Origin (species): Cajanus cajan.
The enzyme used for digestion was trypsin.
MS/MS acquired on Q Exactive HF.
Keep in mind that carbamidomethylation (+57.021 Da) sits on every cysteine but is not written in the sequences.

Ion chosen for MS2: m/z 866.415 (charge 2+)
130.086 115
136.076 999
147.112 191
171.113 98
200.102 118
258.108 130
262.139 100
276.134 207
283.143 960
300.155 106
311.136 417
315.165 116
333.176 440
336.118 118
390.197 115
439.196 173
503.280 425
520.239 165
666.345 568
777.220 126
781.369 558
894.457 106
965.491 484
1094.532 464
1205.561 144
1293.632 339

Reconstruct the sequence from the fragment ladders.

The neutral mass of the precursor (m/z 866.415, 2+) is 1730.815 Da.

y series, C-terminal residue first, counted from water plus a proton (19.018):
y1 147.112: +128.094 = K
y2 262.139: +115.027 = D
y3 333.176: +71.037 = A
y5 503.280: +170.104 = a gap that could be A + V, or G + L/I
y6 666.345: +163.065 = Y
y7 781.369: +115.024 = D
y8 894.457: +113.088 = L/I
y9 965.491: +71.034 = A
y10 1094.532: +129.041 = E
y12 1293.632: +199.100 = a gap that could be A + Q
What is left from the last y ion to MH+: 438.19 = an open gap

Beginning at a proton (1.007), read the b ions from the N-terminus:
b2 311.136: +310.129 = a gap that could be F + Y
b3 439.196: +128.060 = Q

Sequence with mass gaps: (310.129 Da)Q(199.100 Da)EALDY(170.104 Da)ADK. Any L could be I.

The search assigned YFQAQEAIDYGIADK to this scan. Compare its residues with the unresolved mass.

The gap of 310.129 is YF, calculated 310.132.
The gap of 199.100 is AQ, calculated 199.096.
The gap of 170.104 is GI, calculated 170.106.
Total: 1730.815 Da calculated, 1730.815 Da from the precursor.

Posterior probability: 0.99
Peaks accounted for: {"Y immonium": 136.076, "a2": 283.143, "y6": 666.345, "y7": 781.369, "y9": 965.491, "y10": 1094.532, "y3": 333.176, "y5": 503.280, "b2": 311.136, "y12": 1293.632, "internal FQ": 276.134, "y1": 147.112, "b3": 439.196, "y11-NH3": 1205.561, "internal QE": 258.108, "internal DYG": 336.118, "internal QA": 200.102, "y3-H2O": 315.165, "y1-NH3": 130.086, "y8": 894.457, "internal AID": 300.155, "y2": 262.139, "internal GI": 171.113}